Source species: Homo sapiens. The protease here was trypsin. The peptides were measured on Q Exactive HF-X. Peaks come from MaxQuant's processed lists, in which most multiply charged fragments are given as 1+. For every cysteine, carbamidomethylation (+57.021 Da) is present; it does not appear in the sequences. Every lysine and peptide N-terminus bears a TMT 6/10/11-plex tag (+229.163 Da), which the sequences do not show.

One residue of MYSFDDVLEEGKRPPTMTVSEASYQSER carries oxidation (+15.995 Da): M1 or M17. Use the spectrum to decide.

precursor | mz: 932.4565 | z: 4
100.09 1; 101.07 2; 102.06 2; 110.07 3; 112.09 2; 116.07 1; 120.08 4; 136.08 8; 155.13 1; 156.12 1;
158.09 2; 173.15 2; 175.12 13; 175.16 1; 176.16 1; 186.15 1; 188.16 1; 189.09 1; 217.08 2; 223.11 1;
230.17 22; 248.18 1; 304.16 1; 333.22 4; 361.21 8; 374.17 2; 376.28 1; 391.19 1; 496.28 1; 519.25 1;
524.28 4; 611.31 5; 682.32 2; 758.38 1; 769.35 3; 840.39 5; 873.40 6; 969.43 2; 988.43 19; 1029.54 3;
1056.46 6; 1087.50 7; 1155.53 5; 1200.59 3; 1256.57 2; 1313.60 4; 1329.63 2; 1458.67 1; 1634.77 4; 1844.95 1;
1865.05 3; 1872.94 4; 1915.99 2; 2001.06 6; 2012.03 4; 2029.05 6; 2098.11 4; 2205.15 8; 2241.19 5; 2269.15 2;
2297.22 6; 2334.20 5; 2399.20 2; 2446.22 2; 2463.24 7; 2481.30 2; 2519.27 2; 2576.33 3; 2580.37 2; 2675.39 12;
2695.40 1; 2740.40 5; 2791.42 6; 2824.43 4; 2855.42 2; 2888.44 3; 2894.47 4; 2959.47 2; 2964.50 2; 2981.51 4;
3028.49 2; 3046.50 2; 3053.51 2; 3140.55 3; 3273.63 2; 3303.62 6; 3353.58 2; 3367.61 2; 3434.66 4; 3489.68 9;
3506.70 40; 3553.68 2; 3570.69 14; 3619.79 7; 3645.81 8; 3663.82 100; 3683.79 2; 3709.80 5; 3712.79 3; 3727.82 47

It is M17, and not M1, that fits b1 at 361.21, b6 at 988.43 and b7 at 1087.50. The site turns out to be M17: MYSFDDVLEEGKRPPTM(+15.99)TVSEASYQSER.

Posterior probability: 0.99
Assignments: {"tag ion": 230.17, "b6": 988.43, "y1": 175.12, "y22-CH4SO": 2675.39, "b15-H2O": 2205.15, "imm. Y": 136.08, "b1": 361.21, "y20-CH4SO": 2463.24, "b7": 1087.50, "y9": 1056.46, "b5": 873.40, "b13": 2029.05, "a13": 2001.06, "y10": 1155.53, "y7": 840.39, "y19-CH4SO": 2334.20, "b20-H2O": 2740.40, "b3": 611.31, "b2": 524.28, "y15-CH4SO": 1634.77, "b12": 1872.94, "a1": 333.22, "b23-CH4SO": 2981.51, "imm. F": 120.08, "b22-CH4SO": 2894.47, "b13-NH3": 2012.03, "y21-CH4SO": 2576.33, "b8": 1200.59, "y6": 769.35, "y8": 969.43, "y1-NH3": 158.09, "y18": 2269.15, "imm. R-NH3": 112.09, "imm. E": 102.06, "imm. Q": 101.07, "y3-NH3": 374.17, "y5": 682.32, "b23-NH3": 3028.49, "y11": 1256.57, "b9": 1329.63, "b4": 758.38, "a2": 496.28, "y4": 519.25, "y3": 391.19, "a12": 1844.95, "b10": 1458.67, "y2": 304.16}